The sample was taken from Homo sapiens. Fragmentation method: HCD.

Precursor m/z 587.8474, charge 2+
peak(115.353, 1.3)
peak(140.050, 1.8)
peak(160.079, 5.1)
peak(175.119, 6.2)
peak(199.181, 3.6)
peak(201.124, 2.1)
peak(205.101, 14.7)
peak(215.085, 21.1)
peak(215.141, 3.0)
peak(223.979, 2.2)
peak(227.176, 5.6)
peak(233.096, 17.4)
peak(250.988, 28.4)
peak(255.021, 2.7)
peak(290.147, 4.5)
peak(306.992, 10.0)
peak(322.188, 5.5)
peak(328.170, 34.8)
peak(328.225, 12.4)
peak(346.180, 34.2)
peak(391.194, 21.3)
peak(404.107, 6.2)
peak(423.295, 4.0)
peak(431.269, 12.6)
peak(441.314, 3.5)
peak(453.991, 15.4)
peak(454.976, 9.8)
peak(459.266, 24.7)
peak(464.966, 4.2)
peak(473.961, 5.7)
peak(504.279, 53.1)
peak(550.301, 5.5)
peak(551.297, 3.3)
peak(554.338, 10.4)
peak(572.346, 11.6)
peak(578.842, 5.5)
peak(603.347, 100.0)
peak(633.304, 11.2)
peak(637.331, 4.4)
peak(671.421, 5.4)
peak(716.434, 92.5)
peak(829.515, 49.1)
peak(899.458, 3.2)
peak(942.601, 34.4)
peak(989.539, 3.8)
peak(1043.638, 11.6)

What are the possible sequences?
MTLLLVITDR (almost certain, 99%)

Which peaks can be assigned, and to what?
175.119 -> y1; 290.147 -> y2; 391.194 -> y3; 504.279 -> y4; 603.347 -> y5; 716.434 -> y6; 829.515 -> y7; 942.601 -> y8; 233.096 -> b2; 346.180 -> b3; 459.266 -> b4; 572.346 -> b5; 671.421 -> b6; 215.085 -> b2-H2O; 328.170 -> b3-H2O; 554.338 -> b5-H2O; 205.101 -> a2; 431.269 -> a4; 578.842 -> prec-H2O++; 199.181 -> internal-LL-CO; 215.141 -> internal-TL; 227.176 -> internal-LL; 328.225 -> internal-TLL

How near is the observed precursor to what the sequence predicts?
Referenced to the computed m/z of 587.8468, the error is +0.9 ppm.

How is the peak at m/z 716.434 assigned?
At m/z 716.434: y6, corresponding to the last 6 residues (LVITDR), charge 1+.

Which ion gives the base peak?
mz=603.347; ion=y5; description=the last 5 residues (VITDR), charge 1+